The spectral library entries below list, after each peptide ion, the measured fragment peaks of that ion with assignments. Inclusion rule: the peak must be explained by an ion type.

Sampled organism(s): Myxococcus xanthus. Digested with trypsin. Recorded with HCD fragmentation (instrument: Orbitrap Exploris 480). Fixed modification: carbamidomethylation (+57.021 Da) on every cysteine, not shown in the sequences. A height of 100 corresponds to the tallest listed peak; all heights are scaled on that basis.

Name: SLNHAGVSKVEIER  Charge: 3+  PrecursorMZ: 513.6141
m/z 417.246, relInt 25, ion y(3); m/z 446.911, relInt 21, ion y(12)³⁺;
m/z 497.275, relInt 23, ion b(10)²⁺; m/z 507.939, relInt 37, ion precursor-NH3³⁺;
m/z 523.265, relInt 18, ion b(5); m/z 544.308, relInt 26, ion y(10)²⁺;
m/z 546.288, relInt 100, ion y(4); m/z 580.288, relInt 18, ion b(6);
m/z 612.839, relInt 34, ion y(11)²⁺; m/z 645.359, relInt 98, ion y(5);
m/z 661.353, relInt 32, ion b(7)-H2O; m/z 669.853, relInt 56, ion y(12)²⁺;
m/z 679.347, relInt 39, ion b(7); m/z 748.376, relInt 21, ion b(8)-H2O;
m/z 766.397, relInt 27, ion b(8); m/z 894.475, relInt 26, ion b(9);
m/z 1087.600, relInt 20, ion y(10)
P(correct): 99%